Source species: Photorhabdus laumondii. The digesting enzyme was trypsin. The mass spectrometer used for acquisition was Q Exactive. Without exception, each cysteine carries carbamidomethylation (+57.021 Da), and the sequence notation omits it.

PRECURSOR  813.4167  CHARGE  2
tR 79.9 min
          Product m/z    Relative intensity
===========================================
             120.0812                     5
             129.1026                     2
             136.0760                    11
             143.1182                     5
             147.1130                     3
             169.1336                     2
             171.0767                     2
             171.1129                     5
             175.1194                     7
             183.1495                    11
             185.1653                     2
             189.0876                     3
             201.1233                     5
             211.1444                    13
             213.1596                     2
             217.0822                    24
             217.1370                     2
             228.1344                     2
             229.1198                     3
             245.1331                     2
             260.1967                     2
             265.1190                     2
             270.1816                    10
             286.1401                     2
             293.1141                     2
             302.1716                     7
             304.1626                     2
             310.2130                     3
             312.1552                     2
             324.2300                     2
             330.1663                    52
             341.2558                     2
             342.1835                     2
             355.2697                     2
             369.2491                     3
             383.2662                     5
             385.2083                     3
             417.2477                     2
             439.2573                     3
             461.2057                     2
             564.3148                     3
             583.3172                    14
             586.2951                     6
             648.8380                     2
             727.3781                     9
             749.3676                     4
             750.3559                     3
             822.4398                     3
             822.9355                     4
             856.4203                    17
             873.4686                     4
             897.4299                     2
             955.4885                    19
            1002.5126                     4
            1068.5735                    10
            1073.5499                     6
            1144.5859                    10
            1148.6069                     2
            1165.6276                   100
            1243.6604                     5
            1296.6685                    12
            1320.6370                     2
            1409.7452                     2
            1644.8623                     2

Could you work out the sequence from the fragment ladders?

Precursor m/z 813.4167, charge 2+, neutral mass 1624.819 Da.

With water plus a proton (19.018) as the starting point, the y ladder from the C-terminus reads:
y1 175.1194: +156.1016 = R
y2 304.1626: +129.0432 = E
y3 417.2477: +113.0851 = L/I
y4 564.3148: +147.0671 = F
y5 727.3781: +163.0633 = Y
y6 856.4203: +129.0422 = E
y7 955.4885: +99.0682 = V
y8 1068.5735: +113.0850 = L/I
y9 1165.6276: +97.0541 = P
y10 1296.6685: +131.0409 = M
y11 1409.7452: +113.0767 = L/I
Going from the last y ion to the whole peptide (MH+): 216.08 = a gap consistent with D + T, or E + S

b series | from N-terminus | start H+ (1.007):
b2 217.0822: +216.0749 = a gap consistent with D + T, or E + S
b3 330.1663: +113.0841 = L/I
b4 461.2057: +131.0394 = M

These singly charged ions give only part of the sequence: <gap 216.0749>LMPLVEYFLER. Any L could be I.

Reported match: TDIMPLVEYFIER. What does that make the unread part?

216.0749 Da is TD, whose residues add up to 216.075.
The whole peptide comes to 1624.817 Da, against 1624.819 measured.

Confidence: 0.99
Peak labels: 175.1194 y(1)+; 304.1626 y(2)+; 417.2477 y(3)+; 564.3148 y(4)+; 727.3781 y(5)+; 856.4203 y(6)+; 955.4885 y(7)+; 1068.5735 y(8)+; 1165.6276 y(9)+; 583.3172 y(9)++; 1296.6685 y(10)+; 648.8380 y(10)++; 1409.7452 y(11)+; 217.0822 b(2)+; 330.1663 b(3)+; 461.2057 b(4)+; 1148.6069 y(9)-NH3+; 312.1552 b(3)-H2O+; 189.0876 a(2)+; 302.1716 a(3)+; 183.1495 internal PL-CO; 185.1653 internal LV-CO; 201.1233 internal DI-CO; 211.1444 internal PL; 213.1596 internal LV; 217.1370 internal IM-CO; 229.1198 internal DI; 245.1331 internal IM; 265.1190 internal EY-CO; 293.1141 internal EY; 310.2130 internal PLV; 342.1835 internal IMP; 439.2573 internal PLVE; 120.0812 immonium F; 136.0760 immonium Y